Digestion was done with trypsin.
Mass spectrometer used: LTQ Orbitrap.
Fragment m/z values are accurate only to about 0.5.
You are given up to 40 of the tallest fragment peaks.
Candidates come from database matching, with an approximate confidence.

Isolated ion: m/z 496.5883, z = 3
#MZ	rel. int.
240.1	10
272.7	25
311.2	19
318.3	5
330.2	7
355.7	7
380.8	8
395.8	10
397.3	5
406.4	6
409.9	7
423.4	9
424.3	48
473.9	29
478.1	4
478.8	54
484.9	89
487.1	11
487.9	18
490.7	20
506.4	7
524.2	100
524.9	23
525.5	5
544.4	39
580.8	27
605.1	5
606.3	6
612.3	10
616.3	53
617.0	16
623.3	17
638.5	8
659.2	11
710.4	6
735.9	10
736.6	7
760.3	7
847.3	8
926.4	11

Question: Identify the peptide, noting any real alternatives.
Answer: QQALTVSTDPEHR[+6.0201]
Confidence: near certain, 99%
Other contenders: none in contention

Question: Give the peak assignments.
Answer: 240.1 b2-NH3+, 272.7 y4++, 311.2 b3-NH3+, 318.3 y2+, 330.2 y5++, 355.7 b7-H2O++, 380.8 y6++, 406.4 b8-H2O++, 424.3 y7++, 473.9 y8++, 490.7 prec-H2O+++, 524.2 y9++, 544.4 y4+, 580.8 y10++, 616.3 y11++, 623.3 b6-H2O+, 659.2 y5+, 710.4 b7-H2O+, 760.3 y6+, 847.3 y7+, 926.4 b9-H2O+